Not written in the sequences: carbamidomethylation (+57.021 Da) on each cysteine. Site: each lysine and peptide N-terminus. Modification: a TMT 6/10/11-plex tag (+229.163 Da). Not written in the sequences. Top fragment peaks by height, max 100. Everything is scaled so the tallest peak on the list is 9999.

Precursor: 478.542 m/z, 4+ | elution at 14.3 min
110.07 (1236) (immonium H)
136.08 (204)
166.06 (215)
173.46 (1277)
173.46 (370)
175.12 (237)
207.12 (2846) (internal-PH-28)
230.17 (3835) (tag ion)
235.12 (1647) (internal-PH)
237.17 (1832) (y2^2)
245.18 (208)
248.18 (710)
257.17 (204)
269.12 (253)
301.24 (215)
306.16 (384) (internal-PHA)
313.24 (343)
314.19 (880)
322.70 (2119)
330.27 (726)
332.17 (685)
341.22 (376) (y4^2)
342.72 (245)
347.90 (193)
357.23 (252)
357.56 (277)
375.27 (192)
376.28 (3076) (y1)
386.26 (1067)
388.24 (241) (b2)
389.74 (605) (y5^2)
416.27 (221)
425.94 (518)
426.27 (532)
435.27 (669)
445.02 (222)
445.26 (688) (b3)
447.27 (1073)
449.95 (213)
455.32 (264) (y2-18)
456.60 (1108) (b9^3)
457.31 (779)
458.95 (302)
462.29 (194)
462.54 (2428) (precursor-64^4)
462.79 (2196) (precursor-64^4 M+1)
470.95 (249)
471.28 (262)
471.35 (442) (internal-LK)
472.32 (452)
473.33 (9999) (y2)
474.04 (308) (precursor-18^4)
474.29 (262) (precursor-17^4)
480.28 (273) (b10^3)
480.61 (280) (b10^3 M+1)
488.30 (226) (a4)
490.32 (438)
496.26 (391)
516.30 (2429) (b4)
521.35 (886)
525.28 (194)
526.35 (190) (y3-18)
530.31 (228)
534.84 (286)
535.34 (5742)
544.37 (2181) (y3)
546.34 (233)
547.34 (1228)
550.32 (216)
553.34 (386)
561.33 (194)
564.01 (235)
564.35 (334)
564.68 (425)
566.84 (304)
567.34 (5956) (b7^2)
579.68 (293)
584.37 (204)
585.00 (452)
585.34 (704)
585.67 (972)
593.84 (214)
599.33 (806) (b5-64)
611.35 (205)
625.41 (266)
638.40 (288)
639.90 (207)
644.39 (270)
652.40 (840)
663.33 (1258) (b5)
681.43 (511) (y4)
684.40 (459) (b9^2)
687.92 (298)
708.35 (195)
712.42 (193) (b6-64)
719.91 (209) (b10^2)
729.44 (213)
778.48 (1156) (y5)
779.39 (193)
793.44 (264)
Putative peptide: SAGAM(+15.99)LKPHAPK
Probability: 0.99
PTMs: oxidation on M5 | Calculated monoisotopic mass: 1910.1380 Da | Protein: Proteasome adapter and scaffold protein ECM29 (ECPAS, Q5VYK3) | Position in protein: 1284-1295 | Order not fixed by the main ion series: S1-A2, L6-K7

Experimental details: Biological source: Homo sapiens. Experimental condition: material: sperm from semen; clinical group: normal. Digestion was done with trypsin. Note that the data were acquired on Orbitrap Fusion with HCD fragmentation.